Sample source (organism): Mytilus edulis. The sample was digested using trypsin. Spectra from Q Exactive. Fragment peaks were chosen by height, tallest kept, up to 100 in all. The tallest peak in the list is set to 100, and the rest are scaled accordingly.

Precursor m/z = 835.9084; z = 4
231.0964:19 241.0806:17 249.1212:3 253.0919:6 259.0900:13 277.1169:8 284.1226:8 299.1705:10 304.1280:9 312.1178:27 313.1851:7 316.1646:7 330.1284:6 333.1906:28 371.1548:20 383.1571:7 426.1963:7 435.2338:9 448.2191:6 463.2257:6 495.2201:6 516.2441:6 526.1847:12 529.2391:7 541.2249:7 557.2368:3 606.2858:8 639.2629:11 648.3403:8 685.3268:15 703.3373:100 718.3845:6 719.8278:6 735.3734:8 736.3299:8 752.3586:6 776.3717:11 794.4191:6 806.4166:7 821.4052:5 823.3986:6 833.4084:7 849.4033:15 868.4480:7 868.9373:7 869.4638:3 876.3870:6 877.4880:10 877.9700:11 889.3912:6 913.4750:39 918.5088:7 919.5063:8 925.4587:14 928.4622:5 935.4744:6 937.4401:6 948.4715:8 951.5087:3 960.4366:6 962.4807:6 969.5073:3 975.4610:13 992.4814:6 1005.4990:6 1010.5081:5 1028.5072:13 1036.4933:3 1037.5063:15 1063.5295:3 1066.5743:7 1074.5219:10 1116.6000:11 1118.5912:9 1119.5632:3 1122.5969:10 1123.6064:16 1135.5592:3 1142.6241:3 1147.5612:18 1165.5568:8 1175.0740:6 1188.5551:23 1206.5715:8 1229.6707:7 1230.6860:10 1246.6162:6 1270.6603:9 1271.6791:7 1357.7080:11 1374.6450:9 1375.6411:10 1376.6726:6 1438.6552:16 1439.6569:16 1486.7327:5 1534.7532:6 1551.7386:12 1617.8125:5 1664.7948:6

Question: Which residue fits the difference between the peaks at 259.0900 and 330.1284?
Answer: gap=71.0384; residue=alanine (A); residue mass=71.0371

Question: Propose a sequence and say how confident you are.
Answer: {"EEAAGTPTHVVNWVNAILGSEHDPIPGTDWK": "near certain, 99%"}

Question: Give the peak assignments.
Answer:
* 231.0964 = a2
* 241.0806 = b2-H2O
* 253.0919 = int HD
* 259.0900 = b2
* 299.1705 = int NAI
* 312.1178 = b3-H2O
* 313.1851 = int VVN
* 316.1646 = y2-NH3
* 330.1284 = b3
* 333.1906 = y2
* 371.1548 = int PGTD
* 383.1571 = b4-H2O
* 435.2338 = int PTHV
* 448.2191 = y3
* 463.2257 = int HDPI
* 541.2249 = b6-H2O
* 557.2368 = int PGTDW
* 606.2858 = y5
* 648.3403 = int PTHVVN
* 685.3268 = y6-H2O
* 703.3373 = y6
* 719.8278 = y13++
* 776.3717 = y14++
* 876.3870 = b9-H2O
* 913.4750 = y8
* 925.4587 = y17++
* 1028.5072 = y9
* 1074.5219 = b11-H2O
* 1147.5612 = y10-H2O
* 1165.5568 = y10
* 1188.5551 = b12-H2O
* 1206.5715 = b12
* 1374.6450 = b13-H2O
* 1375.6411 = b13-H2O iso1
* 1438.6552 = y13
* 1439.6569 = y13 iso1
* 1551.7386 = y14